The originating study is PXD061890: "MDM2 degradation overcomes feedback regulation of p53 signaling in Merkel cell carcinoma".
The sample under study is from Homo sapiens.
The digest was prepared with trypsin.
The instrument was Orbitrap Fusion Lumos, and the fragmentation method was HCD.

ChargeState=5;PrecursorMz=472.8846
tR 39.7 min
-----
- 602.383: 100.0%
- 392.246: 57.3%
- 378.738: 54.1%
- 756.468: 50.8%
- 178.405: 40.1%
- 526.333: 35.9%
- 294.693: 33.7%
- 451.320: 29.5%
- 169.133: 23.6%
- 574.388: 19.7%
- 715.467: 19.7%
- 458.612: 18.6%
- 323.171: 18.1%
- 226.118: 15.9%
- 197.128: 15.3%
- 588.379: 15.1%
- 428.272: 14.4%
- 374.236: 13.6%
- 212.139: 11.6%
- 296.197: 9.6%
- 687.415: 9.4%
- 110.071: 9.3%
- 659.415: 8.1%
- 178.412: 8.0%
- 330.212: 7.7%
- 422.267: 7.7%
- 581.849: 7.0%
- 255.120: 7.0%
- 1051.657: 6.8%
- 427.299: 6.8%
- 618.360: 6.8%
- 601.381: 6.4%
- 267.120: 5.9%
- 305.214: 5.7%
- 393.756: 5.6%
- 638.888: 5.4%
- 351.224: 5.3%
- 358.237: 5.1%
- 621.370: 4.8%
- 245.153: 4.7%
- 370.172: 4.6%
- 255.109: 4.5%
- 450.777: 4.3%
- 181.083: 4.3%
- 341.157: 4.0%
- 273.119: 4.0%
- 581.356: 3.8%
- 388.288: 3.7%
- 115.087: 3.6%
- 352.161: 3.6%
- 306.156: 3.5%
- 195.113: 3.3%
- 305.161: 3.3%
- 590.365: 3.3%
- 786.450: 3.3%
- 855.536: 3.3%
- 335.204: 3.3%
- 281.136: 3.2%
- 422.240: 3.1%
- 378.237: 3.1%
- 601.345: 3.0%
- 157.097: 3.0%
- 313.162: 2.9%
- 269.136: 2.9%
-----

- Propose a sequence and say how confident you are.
  [TMTpro]-SPLLAGGSPPQPVVPAHK[TMTpro] (0.99)

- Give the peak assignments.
  - 451.320: y_1
- 588.379: y_2
- 294.693: y_2++
- 659.415: y_3
- 330.212: y_3++
- 756.468: y_4
- 378.738: y_4++
- 855.536: y_5
- 428.272: y_5++
- 1051.657: y_7
- 526.333: y_7++
- 351.224: y_7+++
- 590.365: y_8++
- 638.888: y_9++
- 687.415: y_10++
- 458.612: y_10+++
- 392.246: b_1
- 602.383: b_3
- 715.467: b_4
- 581.849: y_8-NH3++
- 574.388: a_3
- 169.133: internal PV-CO
- 195.113: internal PP
- 197.128: internal PV
- 226.118: internal PQ
- 273.119: internal AGGS
- 296.197: internal PVV
- 306.156: internal PAH
- 323.171: internal PPQ
- 422.240: internal PQPV
- 601.345: internal PVVPAH
- 618.360: internal PPQPVV
- 110.071: immonium H
- 305.214: intact tag

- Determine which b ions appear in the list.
  b1, b3 and b4.